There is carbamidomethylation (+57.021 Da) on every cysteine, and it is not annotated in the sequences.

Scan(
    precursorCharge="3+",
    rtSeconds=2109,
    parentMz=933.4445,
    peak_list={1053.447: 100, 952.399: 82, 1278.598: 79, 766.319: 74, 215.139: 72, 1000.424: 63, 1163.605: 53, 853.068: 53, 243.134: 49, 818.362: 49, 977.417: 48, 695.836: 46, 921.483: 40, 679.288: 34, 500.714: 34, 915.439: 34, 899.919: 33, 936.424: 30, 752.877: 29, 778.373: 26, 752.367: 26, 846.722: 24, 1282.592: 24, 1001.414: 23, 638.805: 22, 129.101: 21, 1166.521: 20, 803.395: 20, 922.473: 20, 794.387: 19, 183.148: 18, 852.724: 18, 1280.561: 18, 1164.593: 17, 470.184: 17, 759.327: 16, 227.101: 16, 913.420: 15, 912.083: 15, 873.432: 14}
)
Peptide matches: {"LEPLQEREPAPEENLTWSSSGGDEK": "probable"}
Modified residues: none | Theoretical neutral mass: 2797.3042 Da | Share of listed intensity explained: 52%
Assignments: y1-H2O+ (129.10) | a2+ (215.14) | int EP (227.10) | b2+ (243.13) | int PEEN (470.18) | y7+ (679.29) | y8+ (766.32) | y15++ (818.36) | b15++ (873.43) | b16-NH3++ (915.44) | y9+ (952.40) | y10+ (1053.45) | b10+ (1163.61) | y11+ (1166.52) | y23++ (1278.60) | y12+ (1280.56)

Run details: Sample details: run type: standard. The peptide ions were fragmented by HCD. The peptides are synthetic standards.